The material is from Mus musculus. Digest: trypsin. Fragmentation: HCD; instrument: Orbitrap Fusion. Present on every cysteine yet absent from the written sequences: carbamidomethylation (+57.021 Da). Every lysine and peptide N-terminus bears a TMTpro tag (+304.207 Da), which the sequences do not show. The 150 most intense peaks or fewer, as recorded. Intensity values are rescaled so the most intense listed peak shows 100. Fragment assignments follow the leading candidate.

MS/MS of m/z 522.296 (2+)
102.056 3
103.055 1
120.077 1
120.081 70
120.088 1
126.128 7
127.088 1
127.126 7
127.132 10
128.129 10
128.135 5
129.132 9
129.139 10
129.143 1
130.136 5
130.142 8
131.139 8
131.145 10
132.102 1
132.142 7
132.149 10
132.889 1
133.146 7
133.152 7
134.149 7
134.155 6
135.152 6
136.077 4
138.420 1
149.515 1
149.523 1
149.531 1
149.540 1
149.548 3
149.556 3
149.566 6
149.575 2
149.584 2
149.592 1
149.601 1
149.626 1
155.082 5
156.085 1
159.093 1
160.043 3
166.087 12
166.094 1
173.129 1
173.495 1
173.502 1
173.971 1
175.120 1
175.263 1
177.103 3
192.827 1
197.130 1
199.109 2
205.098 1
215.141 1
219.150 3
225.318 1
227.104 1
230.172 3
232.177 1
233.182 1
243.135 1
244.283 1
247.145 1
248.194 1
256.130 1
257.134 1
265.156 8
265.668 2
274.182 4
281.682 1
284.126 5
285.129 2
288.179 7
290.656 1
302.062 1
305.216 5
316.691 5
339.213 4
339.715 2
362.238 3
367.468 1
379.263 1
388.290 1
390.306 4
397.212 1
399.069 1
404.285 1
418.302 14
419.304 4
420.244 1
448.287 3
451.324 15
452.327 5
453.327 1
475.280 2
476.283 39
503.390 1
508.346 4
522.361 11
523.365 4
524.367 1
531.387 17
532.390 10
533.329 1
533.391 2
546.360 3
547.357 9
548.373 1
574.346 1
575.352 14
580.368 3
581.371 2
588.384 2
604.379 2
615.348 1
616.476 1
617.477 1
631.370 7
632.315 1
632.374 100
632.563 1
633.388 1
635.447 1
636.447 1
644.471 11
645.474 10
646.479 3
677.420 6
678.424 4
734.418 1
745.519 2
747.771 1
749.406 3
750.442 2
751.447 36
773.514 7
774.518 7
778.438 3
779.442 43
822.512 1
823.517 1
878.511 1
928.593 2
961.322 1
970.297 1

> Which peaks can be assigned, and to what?
b4 632.374
imm(F) 120.081
b5 779.442
b2 476.283
a5 751.447
b3 575.352
y1 166.087
reporter 128.129
reporter 127.132
reporter 131.145
reporter 132.149
reporter 129.139
reporter 129.132
a3 547.357
y2 265.156
reporter 131.139
reporter 130.142
reporter 132.142
reporter 133.146
reporter 134.149
reporter 127.126
reporter 126.128
reporter 133.152
reporter 135.152
reporter 134.155
reporter 128.135
whole tag 305.216
reporter 130.136
b1 362.238
int. GF-CO 177.103
a2 448.287
a4 604.379
b4-NH3 615.348
y2-H2O 247.145
int. GF 205.098
b6 878.511
reporter 129.143

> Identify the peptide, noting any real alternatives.
GNVGFVF
Posterior probability: 98%
Close rivals: nothing close

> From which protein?
Large ribosomal subunit protein uL10 (Rplp0, P14869), residues 84 to 90.

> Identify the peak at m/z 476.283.
The peak at m/z 476.283 is assigned to b2, which represents the first 2 residues (GN), charge 1+.

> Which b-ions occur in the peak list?
b1, b2, b3, b4, b5 and b6.

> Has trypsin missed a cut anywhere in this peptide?
None present.